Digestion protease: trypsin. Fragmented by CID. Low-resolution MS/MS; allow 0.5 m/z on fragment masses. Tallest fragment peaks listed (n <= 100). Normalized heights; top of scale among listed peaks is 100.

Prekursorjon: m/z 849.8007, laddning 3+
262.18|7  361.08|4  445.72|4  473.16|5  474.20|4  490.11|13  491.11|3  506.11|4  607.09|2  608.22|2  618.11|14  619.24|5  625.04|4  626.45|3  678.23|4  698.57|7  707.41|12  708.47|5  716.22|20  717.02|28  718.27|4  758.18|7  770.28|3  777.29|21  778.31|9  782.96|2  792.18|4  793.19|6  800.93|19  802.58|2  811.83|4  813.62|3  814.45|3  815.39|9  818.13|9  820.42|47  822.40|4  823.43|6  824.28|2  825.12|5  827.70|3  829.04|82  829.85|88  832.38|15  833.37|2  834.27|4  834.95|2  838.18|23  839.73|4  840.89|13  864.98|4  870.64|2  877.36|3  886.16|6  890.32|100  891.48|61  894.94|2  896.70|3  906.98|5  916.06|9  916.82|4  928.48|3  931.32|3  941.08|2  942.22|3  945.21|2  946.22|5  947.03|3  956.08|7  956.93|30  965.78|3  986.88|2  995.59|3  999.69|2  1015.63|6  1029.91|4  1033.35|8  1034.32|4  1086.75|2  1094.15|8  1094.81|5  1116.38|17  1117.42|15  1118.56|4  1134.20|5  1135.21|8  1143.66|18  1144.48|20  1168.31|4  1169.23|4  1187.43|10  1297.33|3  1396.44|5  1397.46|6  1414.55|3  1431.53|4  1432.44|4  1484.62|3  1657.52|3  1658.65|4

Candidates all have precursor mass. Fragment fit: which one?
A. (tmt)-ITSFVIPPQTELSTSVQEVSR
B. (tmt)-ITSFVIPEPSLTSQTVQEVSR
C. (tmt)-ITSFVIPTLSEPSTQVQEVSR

(tmt)-ITSFVIPEPSLTSQTVQEVSR, choice B.

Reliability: 99%
Explained peaks: 890.32: b6+, 829.85: y15++, 891.48: b6+ iso1, 820.42: y15-H2O++, 956.93: b16-H2O++ or b16-NH3++, 717.02: y6+, 777.29: b5+, 716.22: y13++, 1143.66: b19++, 1116.38: b8+, 1117.42: b8+ iso1, 618.11: y5+, 490.11: y4+, 707.41: b11++ or y13-H2O++, 1187.43: b20++, 778.31: b5+ iso1, 818.13: y7+, 916.06: b15++, 1094.15: b18++ or y20-H2O++, 1033.35: y9+, 946.22: y8+, 619.24: y5+ iso1, 361.08: y3+, 678.23: b4+, 1034.32: y9+ iso1, 1431.53: y13+, 1432.44: y13+ iso1, 491.11: y4+ iso1, 1657.52: y15+, 947.03: y8+ iso1